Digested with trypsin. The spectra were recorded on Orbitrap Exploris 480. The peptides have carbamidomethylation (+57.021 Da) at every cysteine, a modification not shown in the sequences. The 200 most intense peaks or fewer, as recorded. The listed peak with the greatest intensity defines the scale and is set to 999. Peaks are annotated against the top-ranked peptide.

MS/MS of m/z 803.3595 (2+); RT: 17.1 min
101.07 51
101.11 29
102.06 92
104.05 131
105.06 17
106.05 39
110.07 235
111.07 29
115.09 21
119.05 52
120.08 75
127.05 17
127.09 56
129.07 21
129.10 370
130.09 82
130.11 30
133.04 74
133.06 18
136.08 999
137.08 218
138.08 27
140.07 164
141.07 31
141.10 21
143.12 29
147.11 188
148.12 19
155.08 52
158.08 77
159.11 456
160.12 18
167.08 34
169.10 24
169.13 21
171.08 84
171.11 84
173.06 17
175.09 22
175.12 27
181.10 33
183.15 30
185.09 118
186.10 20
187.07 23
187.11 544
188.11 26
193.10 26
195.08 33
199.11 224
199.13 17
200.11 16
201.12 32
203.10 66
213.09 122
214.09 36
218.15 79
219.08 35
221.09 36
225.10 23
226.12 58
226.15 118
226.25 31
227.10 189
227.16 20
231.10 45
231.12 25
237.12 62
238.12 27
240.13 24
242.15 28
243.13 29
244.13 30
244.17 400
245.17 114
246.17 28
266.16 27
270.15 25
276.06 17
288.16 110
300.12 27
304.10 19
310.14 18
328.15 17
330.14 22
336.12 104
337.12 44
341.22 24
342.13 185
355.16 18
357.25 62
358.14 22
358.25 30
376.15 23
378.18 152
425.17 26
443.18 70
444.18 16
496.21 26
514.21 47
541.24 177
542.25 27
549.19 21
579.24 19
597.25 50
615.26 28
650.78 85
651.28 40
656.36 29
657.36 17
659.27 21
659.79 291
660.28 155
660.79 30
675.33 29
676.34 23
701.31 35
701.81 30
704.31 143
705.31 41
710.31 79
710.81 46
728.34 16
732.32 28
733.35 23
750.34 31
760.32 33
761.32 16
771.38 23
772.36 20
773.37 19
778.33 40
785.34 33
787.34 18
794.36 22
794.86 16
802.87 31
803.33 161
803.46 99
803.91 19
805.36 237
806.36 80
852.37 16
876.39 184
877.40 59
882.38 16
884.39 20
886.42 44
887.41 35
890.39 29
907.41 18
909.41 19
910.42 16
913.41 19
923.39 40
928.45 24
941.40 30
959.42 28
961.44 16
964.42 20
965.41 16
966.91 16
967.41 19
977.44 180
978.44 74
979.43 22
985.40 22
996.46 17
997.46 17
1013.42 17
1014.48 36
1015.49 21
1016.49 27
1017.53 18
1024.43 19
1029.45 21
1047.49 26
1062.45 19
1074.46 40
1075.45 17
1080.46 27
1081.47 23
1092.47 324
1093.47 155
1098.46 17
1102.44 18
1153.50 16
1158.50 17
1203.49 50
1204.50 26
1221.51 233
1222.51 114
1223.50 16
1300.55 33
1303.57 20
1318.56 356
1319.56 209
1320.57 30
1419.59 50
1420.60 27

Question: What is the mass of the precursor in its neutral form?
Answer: Neutral mass = 2 × (m/z − 1.00728) = 1604.704 Da.

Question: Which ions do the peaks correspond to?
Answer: 147.11 (y1+ +K), 218.15 (y2+ +A), 378.18 (y3+ +C), 541.24 (y4+ +Y), 704.31 (y5+ +Y), 805.36 (y6+ +T), 876.39 (y7+ +A), 977.44 (y8+ +T), 1092.47 (y9+ +D), 1221.51 (y10+ +E), 1318.56 (y11+ +P), 659.79 (y11++), 710.31 (y12++ +T), 187.11 (b2+ +SV), 288.16 (b3+ +T), 129.10 (y1-H2O+), 130.09 (y1-NH3+), 201.12 (y2-NH3+), 787.34 (y6-H2O+), 959.42 (y8-H2O+), 1074.46 (y9-H2O+), 1203.49 (y10-H2O+), 1300.55 (y11-H2O+), 650.78 (y11-H2O++), 169.10 (b2-H2O+), 270.15 (b3-H2O+), 159.11 (a2+), 794.36 (p-H2O++), 171.11 (int. TP-CO), 181.10 (int. TP-H2O), 199.11 (int. TP), 227.10 (int. PE), 310.14 (int. TPE-H2O), 328.15 (int. TPE), 342.13 (int. PED), 443.18 (int. TPED), 514.21 (int. PEDTA), 615.26 (int. PEDTAT), 101.11 (K immonium), 102.06 (E immonium), 133.04 (C(cam) immonium), 136.08 (Y immonium), 130.11 (y1-H2O+ M+1), 137.08 (Y immonium M+1), 138.08 (Y immonium M+2), 148.12 (y1+ M+1), 160.12 (a2+ M+1), 188.11 (b2+ M+1), 200.11 (int. TP M+1), 444.18 (int. TPED M+1), 542.25 (y4+ M+1), 651.28 (y11-H2O++ M+1), 660.28 (y11++ M+1), 660.79 (y11++ M+2), 705.31 (y5+ M+1), 710.81 (y12++ M+1), 794.86 (p-H2O++ M+1), 806.36 (y6+ M+1), 877.40 (y7+ M+1), 978.44 (y8+ M+1), 1075.45 (y9-H2O+ M+1), 1093.47 (y9+ M+1), 1204.50 (y10-H2O+ M+1), 1222.51 (y10+ M+1), 1319.56 (y11+ M+1), 1320.57 (y11+ M+2)

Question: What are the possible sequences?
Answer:
#1 SVTPEDTATYYCAK	confident, 99%

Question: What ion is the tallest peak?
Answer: The peak at m/z 136.08 is the ion Y immonium, which here means the immonium ion of tyrosine.